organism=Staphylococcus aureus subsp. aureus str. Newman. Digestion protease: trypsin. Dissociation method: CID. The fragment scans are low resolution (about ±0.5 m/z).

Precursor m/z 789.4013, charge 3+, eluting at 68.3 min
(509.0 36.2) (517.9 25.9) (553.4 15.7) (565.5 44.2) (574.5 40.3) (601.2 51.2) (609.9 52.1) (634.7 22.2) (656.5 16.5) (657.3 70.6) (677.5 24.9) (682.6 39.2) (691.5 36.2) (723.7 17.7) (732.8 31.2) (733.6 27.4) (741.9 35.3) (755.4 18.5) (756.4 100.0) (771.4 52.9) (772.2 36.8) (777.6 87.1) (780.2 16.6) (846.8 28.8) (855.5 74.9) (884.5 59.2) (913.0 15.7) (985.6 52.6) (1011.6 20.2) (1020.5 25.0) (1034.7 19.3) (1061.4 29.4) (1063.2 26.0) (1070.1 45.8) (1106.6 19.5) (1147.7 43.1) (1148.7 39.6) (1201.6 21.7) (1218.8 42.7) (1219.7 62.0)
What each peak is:
- b9++, 517.9
- b10++, 574.5
- b11++, 609.9
- y6, 657.3
- a6, 677.5
- b12++, 691.5
- b13++, 741.9
- y7, 756.4
- b15++, 855.5
- y8, 884.5
- b16++, 913.0
- y9, 985.6
- y18-H2O++, 1011.6
- y18++, 1020.5
- b9, 1034.7
- b19++, 1063.2
- y19++, 1070.1
- b20++, 1106.6
- b10, 1147.7
- y11-H2O or b11-NH3, 1201.6
- b11, 1218.8
- y11, 1219.7
Best match: NLVIQHNNTIAYTQVDDNASK(+8) - 99%
PTMs: a heavy SILAC label on K21 | Elemental formula: C94[13C]6H160N28[15N]2O36 | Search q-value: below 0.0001 | Source protein: FeS assembly protein SufD (sufD, A0A0H3KFA1) | Species: Staphylococcus aureus | Precursor neutral mass: 2365.182 Da | Residues whose order the peaks leave open: N1-L2, I4-T9, D17-A19